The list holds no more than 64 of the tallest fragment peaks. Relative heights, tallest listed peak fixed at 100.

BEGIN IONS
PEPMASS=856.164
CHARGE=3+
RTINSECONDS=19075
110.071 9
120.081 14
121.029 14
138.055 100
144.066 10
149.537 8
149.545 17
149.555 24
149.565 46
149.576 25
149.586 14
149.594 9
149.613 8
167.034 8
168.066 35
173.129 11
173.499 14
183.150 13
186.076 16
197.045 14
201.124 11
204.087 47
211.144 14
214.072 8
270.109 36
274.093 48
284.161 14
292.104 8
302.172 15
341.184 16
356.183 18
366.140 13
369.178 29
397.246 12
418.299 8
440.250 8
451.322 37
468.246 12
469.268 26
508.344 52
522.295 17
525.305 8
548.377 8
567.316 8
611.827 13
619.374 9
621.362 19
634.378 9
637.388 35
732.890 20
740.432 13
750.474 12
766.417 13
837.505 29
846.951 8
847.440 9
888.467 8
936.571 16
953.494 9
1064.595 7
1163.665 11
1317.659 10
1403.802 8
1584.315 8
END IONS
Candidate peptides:
- SLTIQPDPIVVPGDVVVSLEGK(tmtpro) [good]
Molecular formula: C110[13C]7H197N25[15N]2O36; Calculated mass: 2565.4590 Da; Intensity explained: 36%; Bonds covered: 10 of 21; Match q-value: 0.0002; Species: Mus musculus; Measured neutral mass: 2565.470 Da
Assignments: y1 = 451.32, y2 = 508.34, y3 = 637.39, y4 = 750.47, y5 = 837.51, y6 = 936.57, y11 = 1403.80, b2 = 201.12, b3 = 302.17, b10 = 1064.60, b11 = 1163.67, y3-H2O = 619.37, b3-H2O = 284.16, b4-H2O = 397.25, b5-H2O = 525.31, a2 = 173.13, PGD internal = 270.11, VPGD internal = 369.18, TIQP internal = 440.25, PGDVV internal = 468.25, PDPIV internal = 522.30, PGDVVV internal = 567.32, PDPIVV internal = 621.36

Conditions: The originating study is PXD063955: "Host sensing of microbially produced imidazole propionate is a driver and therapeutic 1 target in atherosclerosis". This one is from Mus musculus. The enzyme used for digestion was trypsin. Fragment spectra were generated by HCD and measured on Orbitrap Fusion.